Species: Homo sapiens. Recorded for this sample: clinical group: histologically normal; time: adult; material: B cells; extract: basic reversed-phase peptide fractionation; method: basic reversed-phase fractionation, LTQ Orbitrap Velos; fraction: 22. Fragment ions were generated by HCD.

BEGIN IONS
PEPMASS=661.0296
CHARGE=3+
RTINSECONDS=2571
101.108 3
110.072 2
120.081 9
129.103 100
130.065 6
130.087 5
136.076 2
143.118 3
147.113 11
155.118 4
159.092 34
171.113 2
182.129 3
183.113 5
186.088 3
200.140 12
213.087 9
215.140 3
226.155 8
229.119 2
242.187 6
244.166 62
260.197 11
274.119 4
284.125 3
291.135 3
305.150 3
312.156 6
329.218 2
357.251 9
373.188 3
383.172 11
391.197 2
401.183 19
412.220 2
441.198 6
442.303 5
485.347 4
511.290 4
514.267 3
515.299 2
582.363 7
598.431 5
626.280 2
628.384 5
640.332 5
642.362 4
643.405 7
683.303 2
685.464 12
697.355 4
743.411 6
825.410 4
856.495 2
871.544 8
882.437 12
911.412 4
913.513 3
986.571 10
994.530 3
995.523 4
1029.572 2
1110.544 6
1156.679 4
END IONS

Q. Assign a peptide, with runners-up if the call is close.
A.
#1 KAPDVEGQGLDWSLKIPK, probability 0.99

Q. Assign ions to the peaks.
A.
101.108 → a1
129.103 → y1-H2O
130.087 → y1-NH3
143.118 → internal GL-CO
147.113 → y1
159.092 → W immonium
171.113 → internal GL
182.129 → b2-H2O
183.113 → b2-NH3
186.088 → internal GQ
200.140 → b2
213.087 → internal PD
226.155 → y2-H2O
229.119 → internal VE
242.187 → internal LK
244.166 → y2
274.119 → internal WS
284.125 → internal APD
312.156 → b6-NH3 2+
329.218 → internal SLK
357.251 → y3
412.220 → b4
441.198 → internal PDVE
442.303 → internal SLKI
485.347 → y4
511.290 → b5
515.299 → internal WSLK
598.431 → y5
626.280 → internal PDVEGQ
640.332 → b6
685.464 → y6
697.355 → b7
825.410 → b8
871.544 → y7
882.437 → b9
986.571 → y8
995.523 → b10
1110.544 → b11
1156.679 → y10